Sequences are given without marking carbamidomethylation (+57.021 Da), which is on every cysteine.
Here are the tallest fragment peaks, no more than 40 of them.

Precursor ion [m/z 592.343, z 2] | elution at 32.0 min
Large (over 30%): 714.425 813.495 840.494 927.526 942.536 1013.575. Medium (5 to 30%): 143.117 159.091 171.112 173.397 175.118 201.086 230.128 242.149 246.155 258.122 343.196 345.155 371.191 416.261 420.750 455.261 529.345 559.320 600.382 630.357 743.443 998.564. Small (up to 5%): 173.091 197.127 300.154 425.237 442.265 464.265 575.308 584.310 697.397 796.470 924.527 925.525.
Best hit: GLAQ[Deamidated]VNALGLAR
Conf.: 0.99
Not ruled out: none found
Modified residues: deamidation on Q4
Theoretical neutral mass: 1182.6721 Da
Share of listed intensity explained: 70%
Cleavages seen: 9 of 11
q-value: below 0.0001
From protein: Lipoprotein (FEAC_01830, A0A0D8FYD6)
Stretches of unproven order: G1-L2, G9-L10
Peaks accounted for: 143.12 -> a2, 171.11 -> b2, 173.09 -> AQ[Deamidated]-CO internal, 175.12 -> y1, 201.09 -> AQ[Deamidated] internal, 242.15 -> b3, 246.16 -> y2, 300.15 -> AQ[Deamidated]V internal, 343.20 -> a4, 371.19 -> b4, 416.26 -> y4, 529.35 -> y5, 584.31 -> b6, 600.38 -> y6, 697.40 -> y7-NH3, 714.43 -> y7, 796.47 -> y8-NH3, 813.50 -> y8, 925.53 -> y9-NH3, 942.54 -> y9, 1013.58 -> y10

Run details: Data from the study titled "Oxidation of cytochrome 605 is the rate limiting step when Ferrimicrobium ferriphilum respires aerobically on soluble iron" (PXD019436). Sample species: Ferrimicrobium acidiphilum DSM 19497. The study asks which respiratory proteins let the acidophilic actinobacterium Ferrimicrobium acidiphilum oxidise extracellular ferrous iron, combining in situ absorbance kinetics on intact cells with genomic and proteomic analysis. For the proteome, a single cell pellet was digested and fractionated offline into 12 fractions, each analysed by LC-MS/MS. Recorded for this sample: run type: fraction series; strain: DSM 19497; material: cells; fraction: basic reverse phase fraction 10. The enzyme used for digestion was trypsin. These are HCD spectra acquired on Orbitrap Fusion.